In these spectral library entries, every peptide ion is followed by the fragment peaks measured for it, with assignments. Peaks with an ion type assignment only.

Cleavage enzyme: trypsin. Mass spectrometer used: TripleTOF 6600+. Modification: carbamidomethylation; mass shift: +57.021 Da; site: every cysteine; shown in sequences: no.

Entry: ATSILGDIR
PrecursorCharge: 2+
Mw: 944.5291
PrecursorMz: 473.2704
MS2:
x=173.094 y=40 [b2]
x=242.113 y=80 [b3-H2O]
x=260.123 y=40 [b3]
x=288.198 y=72 [y2]
x=355.194 y=80 [b4-H2O]
x=460.254 y=60 [y4]
x=573.335 y=97 [y5]
x=686.407 y=40 [y6]
x=773.462 y=100 [y7]
//
How sure: very high, 99%